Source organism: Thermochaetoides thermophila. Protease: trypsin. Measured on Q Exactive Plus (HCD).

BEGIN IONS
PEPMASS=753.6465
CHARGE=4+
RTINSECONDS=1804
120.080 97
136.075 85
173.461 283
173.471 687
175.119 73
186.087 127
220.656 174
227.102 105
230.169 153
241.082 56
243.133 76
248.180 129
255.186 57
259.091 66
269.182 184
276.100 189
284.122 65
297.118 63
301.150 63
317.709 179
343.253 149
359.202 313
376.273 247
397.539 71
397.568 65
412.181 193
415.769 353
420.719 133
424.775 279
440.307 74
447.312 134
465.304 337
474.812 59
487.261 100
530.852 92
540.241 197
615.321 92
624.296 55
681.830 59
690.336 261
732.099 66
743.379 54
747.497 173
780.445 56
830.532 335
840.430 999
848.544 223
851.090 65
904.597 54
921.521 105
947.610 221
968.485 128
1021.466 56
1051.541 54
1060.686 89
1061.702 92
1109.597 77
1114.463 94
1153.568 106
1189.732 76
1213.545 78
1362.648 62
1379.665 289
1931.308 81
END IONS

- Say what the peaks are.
  y1 +R = 175.119; y3 +PS = 359.202; y4 +Q = 487.261; y5 +Q = 615.321; y6 +Q = 743.379; y7 +P = 840.430; y7^2+ = 420.719; y8 +Q = 968.485; y10 +GQ = 1153.568; y12 +PE = 1379.665; y12^2+ = 690.336; b1 +[TMT6plex]-L = 343.253; b2 +P = 440.307; b5 +PPL = 747.497; b6 +T = 848.544; b7 +V = 947.610; b8 +L = 1060.686; b9 +E = 1189.732; y12-17 = 1362.648; b6-18 = 830.532; GQ internal = 186.087; PE internal = 227.102; EE-18 internal = 241.082; LE internal = 243.133; EE internal = 259.091; PEG internal = 284.122; EGQP internal = 412.181; PEGQQ internal = 540.241; tag ion = 230.169

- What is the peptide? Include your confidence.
  [TMT6plex]-LPPPLTVLEEEGQPEGQQPQQQPSR (confidence 99%)

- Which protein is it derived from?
  Uncharacterized protein (CTHT_0040850, G0SA34, Chaetomium thermophilum), residues 242 to 266.

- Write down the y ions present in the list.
  y1, y3, y4, y5, y6, y7, y8, y10 and y12.

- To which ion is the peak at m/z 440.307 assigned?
  mz=440.307; ion=b2; description=the first 2 residues (LP), charge 1+

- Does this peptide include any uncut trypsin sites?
  Zero.